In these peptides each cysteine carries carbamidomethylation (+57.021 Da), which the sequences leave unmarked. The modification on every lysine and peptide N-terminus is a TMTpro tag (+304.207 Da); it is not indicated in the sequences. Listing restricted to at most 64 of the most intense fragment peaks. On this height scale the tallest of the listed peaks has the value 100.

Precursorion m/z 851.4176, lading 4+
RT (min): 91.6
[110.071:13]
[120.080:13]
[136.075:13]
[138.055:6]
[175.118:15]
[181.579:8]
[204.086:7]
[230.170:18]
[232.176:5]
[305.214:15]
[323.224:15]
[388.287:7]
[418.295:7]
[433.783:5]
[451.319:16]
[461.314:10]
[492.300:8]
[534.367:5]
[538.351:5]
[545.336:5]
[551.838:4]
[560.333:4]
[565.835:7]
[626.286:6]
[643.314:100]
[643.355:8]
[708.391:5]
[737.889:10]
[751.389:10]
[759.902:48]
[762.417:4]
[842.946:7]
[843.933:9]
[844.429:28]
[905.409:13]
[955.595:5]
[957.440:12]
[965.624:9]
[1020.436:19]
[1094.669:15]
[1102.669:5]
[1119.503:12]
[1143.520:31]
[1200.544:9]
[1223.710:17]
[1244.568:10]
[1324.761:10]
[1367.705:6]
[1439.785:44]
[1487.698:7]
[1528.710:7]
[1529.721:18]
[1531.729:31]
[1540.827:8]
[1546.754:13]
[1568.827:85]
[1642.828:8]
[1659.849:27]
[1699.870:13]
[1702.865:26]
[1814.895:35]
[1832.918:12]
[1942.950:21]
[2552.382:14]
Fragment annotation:
m/z 643.31: y5
m/z 1568.83: b8
m/z 1439.79: b7
m/z 1814.90: b10
m/z 1942.95: b11
m/z 1020.44: y8
m/z 1223.71: b5
m/z 305.21: cleaved tag
m/z 175.12: y1
m/z 1094.67: b4
m/z 1699.87: b9
m/z 120.08: Imm-F
m/z 905.41: y7
m/z 1119.50: y9
m/z 1324.76: b6
m/z 965.62: b3
m/z 1540.83: a8
m/z 626.29: y5-17
m/z 433.78: b2^2
Proposed sequence: KEVEETDEMDQVELVDFDPNQER (almost certain)
Bond coverage: 15 of 22; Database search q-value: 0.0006; Source protein: DnaJ homolog subfamily A member 1 (Dnaja1, P63037); Order not shown by the fragments: K1-E2, V12-L14, F17-D18, P19-E22

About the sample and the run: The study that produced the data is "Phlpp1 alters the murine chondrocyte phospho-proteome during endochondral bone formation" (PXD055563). The sample was sourced from Mus musculus. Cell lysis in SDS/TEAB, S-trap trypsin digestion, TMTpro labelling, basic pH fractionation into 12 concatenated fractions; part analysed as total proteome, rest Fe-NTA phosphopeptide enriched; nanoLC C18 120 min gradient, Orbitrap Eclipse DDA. Sample details: material: chondrocytes; extract: total protein (unenriched); fraction: 10. Proteolysis: trypsin.